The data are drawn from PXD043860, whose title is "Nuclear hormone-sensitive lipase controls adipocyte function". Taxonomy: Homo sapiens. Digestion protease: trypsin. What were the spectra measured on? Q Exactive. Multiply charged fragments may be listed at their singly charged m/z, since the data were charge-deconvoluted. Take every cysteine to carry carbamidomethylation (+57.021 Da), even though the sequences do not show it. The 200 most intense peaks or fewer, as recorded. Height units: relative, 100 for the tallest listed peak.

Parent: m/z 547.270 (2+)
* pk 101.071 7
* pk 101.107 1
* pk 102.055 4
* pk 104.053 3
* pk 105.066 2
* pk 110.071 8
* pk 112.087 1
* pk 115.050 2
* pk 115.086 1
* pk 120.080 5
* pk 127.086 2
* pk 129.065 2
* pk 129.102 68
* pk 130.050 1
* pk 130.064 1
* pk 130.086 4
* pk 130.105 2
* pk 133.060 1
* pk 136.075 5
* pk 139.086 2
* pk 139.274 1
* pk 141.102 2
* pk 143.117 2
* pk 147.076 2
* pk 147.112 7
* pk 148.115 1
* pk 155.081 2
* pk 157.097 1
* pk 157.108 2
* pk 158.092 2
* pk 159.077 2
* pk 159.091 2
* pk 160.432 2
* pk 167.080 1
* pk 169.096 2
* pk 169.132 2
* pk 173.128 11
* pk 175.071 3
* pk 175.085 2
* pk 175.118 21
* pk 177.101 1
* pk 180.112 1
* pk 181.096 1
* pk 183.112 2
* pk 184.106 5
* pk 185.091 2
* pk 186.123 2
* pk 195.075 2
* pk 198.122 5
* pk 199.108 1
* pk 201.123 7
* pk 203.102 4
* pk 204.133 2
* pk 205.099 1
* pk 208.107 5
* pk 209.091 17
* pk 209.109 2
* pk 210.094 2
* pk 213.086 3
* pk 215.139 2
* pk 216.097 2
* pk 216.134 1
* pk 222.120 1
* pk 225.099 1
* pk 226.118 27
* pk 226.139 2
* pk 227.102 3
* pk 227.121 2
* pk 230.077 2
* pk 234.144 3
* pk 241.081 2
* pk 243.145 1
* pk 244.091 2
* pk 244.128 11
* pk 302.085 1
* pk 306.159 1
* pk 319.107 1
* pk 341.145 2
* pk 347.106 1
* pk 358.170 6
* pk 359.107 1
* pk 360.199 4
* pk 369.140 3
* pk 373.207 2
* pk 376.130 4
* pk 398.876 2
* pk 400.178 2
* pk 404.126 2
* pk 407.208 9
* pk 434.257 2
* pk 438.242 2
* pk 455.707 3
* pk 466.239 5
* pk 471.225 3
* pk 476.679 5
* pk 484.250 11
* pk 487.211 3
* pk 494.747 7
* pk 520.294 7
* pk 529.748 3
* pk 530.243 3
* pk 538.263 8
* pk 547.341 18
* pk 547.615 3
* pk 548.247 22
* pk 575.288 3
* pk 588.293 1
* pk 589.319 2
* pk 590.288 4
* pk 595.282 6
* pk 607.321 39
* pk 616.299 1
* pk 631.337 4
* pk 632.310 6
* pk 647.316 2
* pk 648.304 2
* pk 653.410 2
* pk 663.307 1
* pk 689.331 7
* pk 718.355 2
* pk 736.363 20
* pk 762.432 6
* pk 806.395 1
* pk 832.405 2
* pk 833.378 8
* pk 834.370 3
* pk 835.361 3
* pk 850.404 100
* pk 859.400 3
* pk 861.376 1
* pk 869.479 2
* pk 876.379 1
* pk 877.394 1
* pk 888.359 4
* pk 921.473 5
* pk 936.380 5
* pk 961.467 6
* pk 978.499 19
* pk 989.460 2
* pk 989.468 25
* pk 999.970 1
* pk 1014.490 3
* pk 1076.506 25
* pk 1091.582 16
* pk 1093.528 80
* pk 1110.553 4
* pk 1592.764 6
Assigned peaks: 175.118 = y1+ +R, 306.159 = y2+ +M, 407.208 = y3+ +T, 520.294 = y4+ +L, 607.321 = y5+ +S, 736.363 = y6+ +E, 850.404 = y7+ +N, 978.499 = y8+ +K, 244.128 = b2+ +DK, 358.170 = b3+ +N, 487.211 = b4+ +E, 157.108 = y1-H2O+, 158.092 = y1-NH3+, 590.288 = y5-NH3+, 718.355 = y6-H2O+, 833.378 = y7-NH3+, 961.467 = y8-NH3+, 226.118 = b2-H2O+, 227.102 = b2-NH3+, 341.145 = b3-NH3+, 216.134 = a2+, 538.263 = precursor-H2O++, 1093.528 = precursor+, 101.107 = imm(K), 102.055 = imm(E), 104.053 = imm(M), 112.087 = imm(R-NH3), 227.121 = b2-H2O+ isotope
Peptide call: DKNESLTMR
Confidence in the match: 99%
Runners-up: none close
Calculated mass: 1092.5234 Da | Order not fixed by the main ion series: none